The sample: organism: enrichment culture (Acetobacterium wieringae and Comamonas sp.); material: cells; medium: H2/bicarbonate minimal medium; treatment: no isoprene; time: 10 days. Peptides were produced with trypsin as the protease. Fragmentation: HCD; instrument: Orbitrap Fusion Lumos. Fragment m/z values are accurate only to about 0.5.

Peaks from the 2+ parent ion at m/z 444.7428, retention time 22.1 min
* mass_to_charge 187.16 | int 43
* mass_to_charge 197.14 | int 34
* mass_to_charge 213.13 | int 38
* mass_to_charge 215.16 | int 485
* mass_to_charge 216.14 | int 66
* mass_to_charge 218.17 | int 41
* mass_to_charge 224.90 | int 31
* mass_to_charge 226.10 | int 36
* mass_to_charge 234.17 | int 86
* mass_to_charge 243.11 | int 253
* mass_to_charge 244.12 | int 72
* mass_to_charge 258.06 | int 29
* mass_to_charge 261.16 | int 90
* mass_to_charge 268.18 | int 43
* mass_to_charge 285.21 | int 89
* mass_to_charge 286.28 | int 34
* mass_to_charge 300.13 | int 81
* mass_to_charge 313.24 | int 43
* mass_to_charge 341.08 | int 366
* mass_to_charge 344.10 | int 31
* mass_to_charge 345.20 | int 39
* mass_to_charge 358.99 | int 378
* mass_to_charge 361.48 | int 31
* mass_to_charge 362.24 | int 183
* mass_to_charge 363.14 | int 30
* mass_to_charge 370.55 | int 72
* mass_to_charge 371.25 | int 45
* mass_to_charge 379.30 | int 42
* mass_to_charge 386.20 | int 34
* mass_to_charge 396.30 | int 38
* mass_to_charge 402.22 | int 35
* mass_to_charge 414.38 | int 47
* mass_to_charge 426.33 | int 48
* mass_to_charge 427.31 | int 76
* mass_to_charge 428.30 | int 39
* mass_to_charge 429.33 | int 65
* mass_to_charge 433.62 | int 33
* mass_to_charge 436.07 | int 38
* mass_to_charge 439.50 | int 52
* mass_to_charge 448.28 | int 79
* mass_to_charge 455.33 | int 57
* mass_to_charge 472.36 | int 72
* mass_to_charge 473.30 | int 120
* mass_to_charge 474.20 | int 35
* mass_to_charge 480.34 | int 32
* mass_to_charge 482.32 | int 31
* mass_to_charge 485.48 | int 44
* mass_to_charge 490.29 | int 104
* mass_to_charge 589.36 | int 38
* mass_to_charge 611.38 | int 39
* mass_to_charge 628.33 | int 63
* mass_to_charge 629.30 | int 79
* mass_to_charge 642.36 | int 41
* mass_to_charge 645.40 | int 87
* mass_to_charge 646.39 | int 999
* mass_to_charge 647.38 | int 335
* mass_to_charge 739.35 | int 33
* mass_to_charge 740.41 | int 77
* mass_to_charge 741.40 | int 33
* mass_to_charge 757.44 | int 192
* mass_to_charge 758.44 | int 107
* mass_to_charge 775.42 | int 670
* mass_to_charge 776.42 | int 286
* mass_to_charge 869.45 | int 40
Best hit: IEGVQTNK (confidence 0.99)
Mods: none
Formula: C37H65N11O14
Precursor error: -0.2 ppm
Share of listed intensity explained: 61%
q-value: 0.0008
Neutral mass: 887.471 Da
Peaks accounted for: 261.16: y2+ | 362.24: y3+ | 490.29: y4+ | 589.36: y5+ | 646.39: y6+ | 775.42: y7+ | 243.11: b2+ | 300.13: b3+ | 345.20: y3-NH3+ | 472.36: y4-H2O+ | 473.30: y4-NH3+ | 629.30: y6-NH3+ | 757.44: y7-H2O+ | 611.38: b6-NH3+ | 215.16: a2+ | 371.25: a4+ | 363.14: y3+ iso1 | 474.20: y4-NH3+ iso1 | 647.38: y6+ iso1 | 758.44: y7-H2O+ iso1 | 776.42: y7+ iso1